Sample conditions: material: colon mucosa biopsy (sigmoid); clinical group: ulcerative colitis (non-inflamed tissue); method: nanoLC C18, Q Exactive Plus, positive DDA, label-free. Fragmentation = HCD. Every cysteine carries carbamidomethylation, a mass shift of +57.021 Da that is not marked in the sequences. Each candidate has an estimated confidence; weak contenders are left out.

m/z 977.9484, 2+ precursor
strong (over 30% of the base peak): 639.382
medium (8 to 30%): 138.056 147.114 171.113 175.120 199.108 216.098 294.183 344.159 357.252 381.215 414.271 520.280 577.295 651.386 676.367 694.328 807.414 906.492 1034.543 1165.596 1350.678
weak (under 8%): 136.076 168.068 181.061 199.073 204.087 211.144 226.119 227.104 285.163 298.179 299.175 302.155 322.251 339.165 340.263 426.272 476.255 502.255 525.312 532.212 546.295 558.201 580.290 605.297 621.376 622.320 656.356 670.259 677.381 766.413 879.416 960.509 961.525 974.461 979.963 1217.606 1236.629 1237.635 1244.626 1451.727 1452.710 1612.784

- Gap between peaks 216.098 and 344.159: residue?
  gap=128.061; residue=glutamine (Q); residue mass=128.059

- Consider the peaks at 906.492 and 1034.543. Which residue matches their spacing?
  For a gap of 128.051, the match is glutamine (Q), with residue mass 128.059.

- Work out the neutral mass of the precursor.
  1953.882 Da, i.e. (m/z − 1.00728) × 2.

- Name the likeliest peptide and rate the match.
  - SQQCTNAMQVINNYQR (99%)

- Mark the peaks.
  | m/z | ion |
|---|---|
| 136.076 | imm Y |
| 175.120 | y1 |
| 199.073 | b2-NH3 |
| 216.098 | b2 |
| 344.159 | b3 |
| 580.290 | y4 |
| 694.328 | y5 |
| 807.414 | y6 |
| 906.492 | y7 |
| 1034.543 | y8 |
| 1165.596 | y9 |
| 1236.629 | y10 |
| 1237.635 | y10 M+1 |
| 1350.678 | y11 |
| 1451.727 | y12 |

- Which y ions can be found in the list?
  y1, y4, y5, y6, y7, y8, y9, y10, y11 and y12.

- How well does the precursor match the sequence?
  Error +1.9 ppm vs. calculated m/z 977.9465.